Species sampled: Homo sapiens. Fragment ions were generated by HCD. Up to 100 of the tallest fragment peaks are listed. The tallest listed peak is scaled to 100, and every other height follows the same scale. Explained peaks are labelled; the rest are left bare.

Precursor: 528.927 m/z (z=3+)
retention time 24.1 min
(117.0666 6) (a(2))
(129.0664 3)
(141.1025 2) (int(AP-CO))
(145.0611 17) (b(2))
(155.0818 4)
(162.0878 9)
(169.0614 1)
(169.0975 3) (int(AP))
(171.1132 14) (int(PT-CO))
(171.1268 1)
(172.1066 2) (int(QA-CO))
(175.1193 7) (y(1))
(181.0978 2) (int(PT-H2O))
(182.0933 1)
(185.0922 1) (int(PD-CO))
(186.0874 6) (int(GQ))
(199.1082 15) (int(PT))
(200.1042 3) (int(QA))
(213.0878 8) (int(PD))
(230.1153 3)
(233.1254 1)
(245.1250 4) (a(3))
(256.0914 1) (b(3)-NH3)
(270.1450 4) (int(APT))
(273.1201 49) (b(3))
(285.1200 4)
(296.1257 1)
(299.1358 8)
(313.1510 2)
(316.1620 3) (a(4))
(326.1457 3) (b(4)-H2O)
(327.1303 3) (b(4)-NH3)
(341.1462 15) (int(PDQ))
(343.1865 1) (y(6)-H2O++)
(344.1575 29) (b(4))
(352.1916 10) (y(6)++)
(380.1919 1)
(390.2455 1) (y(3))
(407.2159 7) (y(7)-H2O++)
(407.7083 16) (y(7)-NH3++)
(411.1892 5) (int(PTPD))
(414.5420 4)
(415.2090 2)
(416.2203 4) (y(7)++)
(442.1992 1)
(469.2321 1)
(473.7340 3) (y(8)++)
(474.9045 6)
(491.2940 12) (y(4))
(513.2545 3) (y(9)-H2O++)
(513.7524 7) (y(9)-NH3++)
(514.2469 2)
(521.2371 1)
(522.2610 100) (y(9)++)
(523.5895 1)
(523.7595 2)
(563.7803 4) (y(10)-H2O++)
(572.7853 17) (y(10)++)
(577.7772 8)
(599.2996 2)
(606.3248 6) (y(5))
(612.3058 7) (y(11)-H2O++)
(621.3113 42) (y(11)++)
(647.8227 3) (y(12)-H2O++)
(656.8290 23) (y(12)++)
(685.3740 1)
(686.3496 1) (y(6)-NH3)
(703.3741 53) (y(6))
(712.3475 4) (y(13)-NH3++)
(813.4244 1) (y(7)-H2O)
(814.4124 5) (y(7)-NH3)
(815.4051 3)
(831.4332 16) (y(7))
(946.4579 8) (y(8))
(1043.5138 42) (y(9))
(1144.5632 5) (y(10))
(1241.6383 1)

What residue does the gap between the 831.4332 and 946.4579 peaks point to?
Observed 115.0247, residue mass 115.0269, matched to aspartate (D).

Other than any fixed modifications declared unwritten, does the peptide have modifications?
No reportable modification.

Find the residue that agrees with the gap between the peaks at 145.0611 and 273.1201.
Gap 128.0590: glutamine (Q), residue mass 128.0586.

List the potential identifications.
#1 SGQAPTPDQPDTSKR | 99%